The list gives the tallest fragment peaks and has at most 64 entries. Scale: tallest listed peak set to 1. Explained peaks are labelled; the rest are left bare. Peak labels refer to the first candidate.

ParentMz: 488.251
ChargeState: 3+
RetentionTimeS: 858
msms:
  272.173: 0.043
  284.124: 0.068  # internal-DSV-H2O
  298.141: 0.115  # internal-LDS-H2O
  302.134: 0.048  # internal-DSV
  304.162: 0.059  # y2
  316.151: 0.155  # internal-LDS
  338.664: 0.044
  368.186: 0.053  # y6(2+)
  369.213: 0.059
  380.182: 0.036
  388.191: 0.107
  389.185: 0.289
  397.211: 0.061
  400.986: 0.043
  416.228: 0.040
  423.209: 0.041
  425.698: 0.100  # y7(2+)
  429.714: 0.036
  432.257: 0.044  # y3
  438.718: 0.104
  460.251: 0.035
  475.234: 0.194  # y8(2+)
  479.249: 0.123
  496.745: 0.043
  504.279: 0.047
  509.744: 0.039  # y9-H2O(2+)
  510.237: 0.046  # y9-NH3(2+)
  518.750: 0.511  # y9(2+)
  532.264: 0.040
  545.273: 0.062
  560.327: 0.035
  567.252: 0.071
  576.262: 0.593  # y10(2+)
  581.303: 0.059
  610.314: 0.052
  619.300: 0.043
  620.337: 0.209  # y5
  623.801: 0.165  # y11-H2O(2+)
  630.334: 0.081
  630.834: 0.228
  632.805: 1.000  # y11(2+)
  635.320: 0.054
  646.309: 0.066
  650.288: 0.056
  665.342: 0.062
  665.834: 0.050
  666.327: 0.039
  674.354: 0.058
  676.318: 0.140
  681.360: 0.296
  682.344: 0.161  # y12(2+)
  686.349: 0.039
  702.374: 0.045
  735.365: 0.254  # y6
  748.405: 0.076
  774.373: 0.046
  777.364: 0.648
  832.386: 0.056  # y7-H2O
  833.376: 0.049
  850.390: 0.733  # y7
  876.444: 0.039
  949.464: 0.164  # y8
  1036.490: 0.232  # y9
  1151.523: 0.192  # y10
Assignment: VVLDSVDDTSKER
Reliability: 0.99
Mods: none; Formula: C60H103N17O25; Matched intensity: 59%; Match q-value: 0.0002; Order not fixed by the main ion series: T9-S10, E12-R13

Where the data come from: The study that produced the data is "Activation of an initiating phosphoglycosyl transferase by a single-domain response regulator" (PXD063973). Material from Myxococcus xanthus DK 1622 was analysed. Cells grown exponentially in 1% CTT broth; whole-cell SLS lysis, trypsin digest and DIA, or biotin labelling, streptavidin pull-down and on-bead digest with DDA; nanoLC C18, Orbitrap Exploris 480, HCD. Sample conditions: strain: DK1622 background; material: cells. Protease for the digest: trypsin. The instrument was Orbitrap Exploris 480, and the fragmentation method was HCD.